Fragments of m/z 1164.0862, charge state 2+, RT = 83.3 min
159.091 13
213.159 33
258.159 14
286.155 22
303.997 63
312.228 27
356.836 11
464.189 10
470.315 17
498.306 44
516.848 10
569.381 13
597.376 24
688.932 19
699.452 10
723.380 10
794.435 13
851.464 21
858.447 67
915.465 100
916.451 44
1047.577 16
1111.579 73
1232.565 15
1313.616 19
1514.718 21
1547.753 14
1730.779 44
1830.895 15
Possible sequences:
#1 VLVWVTDGGSSDPVGPPM(ox)QELK	90%
Mods: oxidation on M18; Theoretical neutral mass: 2326.1515 Da; Precursor error: +2.7 ppm; Share of listed intensity explained: 73%; Bonds covered: 9 of 21; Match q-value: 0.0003; Neutral mass: 2326.158 Da
Ion assignments:
858.447	y7
915.465	y8
1111.579	y10
1514.718	y15
1730.779	y17
213.159	b2
312.228	b3
498.306	b4
597.376	b5
1313.616	b13
794.435	y7-CH4SO
851.464	y8-CH4SO
1047.577	y10-CH4SO
470.315	a4
569.381	a5
258.159	internal-VW-CO
286.155	internal-VW
159.091	imm. W

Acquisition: Sample organism: Bos taurus. Testis tissue homogenized, digested with PreOmics iST kit; label-free DDA on Q Exactive HF-X with M-Class UPLC, C18 column, 85 min gradient. Experimental condition: material: testes parenchyma. Digestion enzyme: trypsin. Method used for fragmentation: HCD.